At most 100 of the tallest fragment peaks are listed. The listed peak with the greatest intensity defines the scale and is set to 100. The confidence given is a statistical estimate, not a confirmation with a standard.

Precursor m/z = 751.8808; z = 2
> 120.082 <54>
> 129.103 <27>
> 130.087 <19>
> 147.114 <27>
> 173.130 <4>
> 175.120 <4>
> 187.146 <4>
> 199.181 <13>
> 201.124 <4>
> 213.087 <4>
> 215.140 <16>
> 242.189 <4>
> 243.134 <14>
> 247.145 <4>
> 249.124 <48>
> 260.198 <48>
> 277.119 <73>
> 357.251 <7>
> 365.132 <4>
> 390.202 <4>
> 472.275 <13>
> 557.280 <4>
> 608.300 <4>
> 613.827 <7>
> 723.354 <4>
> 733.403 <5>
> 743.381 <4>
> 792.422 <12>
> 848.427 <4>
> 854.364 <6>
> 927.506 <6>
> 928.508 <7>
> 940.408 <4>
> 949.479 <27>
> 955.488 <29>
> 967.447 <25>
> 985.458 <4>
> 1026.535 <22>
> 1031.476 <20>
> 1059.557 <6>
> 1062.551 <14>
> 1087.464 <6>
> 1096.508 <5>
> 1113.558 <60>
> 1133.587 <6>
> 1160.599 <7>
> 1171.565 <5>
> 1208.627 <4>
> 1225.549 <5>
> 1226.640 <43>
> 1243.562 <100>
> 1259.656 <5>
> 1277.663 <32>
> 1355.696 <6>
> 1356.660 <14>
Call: no reliable match

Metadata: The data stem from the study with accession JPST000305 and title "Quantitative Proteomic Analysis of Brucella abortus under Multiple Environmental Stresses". Organism: Brucella abortus. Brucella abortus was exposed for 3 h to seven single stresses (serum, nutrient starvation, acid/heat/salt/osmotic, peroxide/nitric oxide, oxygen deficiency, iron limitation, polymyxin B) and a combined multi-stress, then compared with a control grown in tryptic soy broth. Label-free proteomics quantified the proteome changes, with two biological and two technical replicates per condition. Digestion of the proteins employed trypsin. The experiment used Q Exactive as its mass spectrometer.